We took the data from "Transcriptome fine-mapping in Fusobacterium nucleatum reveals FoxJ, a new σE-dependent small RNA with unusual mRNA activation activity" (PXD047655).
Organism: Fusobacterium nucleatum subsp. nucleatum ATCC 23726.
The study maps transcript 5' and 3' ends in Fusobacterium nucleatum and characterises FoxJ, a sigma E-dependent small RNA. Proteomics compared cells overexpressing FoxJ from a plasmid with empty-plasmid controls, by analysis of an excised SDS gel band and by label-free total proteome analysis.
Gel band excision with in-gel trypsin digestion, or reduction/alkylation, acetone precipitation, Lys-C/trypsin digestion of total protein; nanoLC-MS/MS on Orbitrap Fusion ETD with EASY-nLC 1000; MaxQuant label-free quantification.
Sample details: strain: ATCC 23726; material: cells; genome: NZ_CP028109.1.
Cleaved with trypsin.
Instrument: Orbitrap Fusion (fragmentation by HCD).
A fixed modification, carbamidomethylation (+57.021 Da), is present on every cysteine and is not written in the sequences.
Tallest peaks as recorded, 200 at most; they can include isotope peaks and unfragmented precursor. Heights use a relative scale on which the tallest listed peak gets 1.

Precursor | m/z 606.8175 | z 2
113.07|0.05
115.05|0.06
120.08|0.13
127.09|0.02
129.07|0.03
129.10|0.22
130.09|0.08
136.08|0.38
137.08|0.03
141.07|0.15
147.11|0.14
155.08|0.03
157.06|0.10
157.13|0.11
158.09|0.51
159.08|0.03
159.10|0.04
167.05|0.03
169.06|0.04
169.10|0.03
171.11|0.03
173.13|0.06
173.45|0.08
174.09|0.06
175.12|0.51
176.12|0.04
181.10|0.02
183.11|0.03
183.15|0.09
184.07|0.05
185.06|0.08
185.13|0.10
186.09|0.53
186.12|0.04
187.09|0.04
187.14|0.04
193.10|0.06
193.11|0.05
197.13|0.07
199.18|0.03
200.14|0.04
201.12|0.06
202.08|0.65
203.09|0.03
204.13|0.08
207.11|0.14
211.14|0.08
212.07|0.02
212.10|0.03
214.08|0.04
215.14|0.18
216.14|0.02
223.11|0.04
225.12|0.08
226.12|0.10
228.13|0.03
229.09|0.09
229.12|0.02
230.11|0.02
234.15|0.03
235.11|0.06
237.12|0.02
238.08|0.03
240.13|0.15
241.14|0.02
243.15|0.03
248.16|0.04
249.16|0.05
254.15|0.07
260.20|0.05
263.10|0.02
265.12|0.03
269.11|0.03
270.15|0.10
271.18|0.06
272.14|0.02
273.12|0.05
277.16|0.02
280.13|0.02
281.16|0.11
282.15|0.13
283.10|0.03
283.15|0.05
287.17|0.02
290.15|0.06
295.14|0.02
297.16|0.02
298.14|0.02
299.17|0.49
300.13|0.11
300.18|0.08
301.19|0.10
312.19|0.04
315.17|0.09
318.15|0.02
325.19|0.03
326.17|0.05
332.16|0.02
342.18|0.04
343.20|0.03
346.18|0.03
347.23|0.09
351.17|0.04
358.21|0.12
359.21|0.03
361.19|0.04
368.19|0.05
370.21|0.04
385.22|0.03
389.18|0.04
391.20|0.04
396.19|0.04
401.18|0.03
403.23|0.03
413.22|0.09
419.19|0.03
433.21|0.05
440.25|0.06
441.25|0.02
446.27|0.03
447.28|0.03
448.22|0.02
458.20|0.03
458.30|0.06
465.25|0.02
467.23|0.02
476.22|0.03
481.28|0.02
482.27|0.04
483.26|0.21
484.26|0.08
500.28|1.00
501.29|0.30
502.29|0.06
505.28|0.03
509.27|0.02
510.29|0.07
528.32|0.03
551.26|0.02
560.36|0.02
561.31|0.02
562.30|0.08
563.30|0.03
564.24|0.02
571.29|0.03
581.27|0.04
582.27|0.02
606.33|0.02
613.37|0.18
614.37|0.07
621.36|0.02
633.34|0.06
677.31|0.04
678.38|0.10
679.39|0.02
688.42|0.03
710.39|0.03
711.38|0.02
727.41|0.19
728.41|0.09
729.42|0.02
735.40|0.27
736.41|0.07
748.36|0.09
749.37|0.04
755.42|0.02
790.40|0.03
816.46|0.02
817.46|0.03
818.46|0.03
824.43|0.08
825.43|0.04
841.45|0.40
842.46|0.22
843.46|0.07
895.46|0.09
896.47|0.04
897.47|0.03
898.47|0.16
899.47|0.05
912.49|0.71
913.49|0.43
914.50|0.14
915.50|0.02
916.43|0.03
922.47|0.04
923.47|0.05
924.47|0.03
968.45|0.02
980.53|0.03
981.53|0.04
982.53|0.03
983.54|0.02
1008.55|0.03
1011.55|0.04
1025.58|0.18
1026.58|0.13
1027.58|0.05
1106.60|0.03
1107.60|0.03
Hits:
* SNLYGPAYSIK (99%)
Molecular formula: C56H85N13O17
Theoretical neutral mass: 1211.6186 Da
Error: +1.5 ppm
Matched intensity: 17%
Protein: Phospholipase, patatin family (HMPREF0397_1968, D5RFI3)
Neutral mass: 1211.620 Da
Order taken from the database: S1-N2, P6-A7
Matched peaks:
ion	m/z
y1-H2O	129.10
y1-NH3	130.09
imm(Y)	136.08
imm(Y) M+1	137.08
y1	147.11
a2	174.09
b2-H2O	184.07
b2-NH3	185.06
b2	202.08
b2 M+1	203.09
y2	260.20
a3	287.17
b3-H2O	297.16
b3-NH3	298.14
b3	315.17
y3	347.23
y4	510.29
y6	678.38
y6 M+1	679.39
y7	735.40
y7 M+1	736.41
y8	898.47
y8 M+1	899.47
y9	1011.55
Apparently also in the isolation window: NALANNIPIDR, 2+, precursor 605.83. Ions: y1 175.12, b2 186.09, y2 290.15, b3 299.17, b4 370.21, y3 403.23, y4 500.28, y5 613.37, b7 711.38, y6 727.41, y7 841.45, y8 912.49, y9 1025.58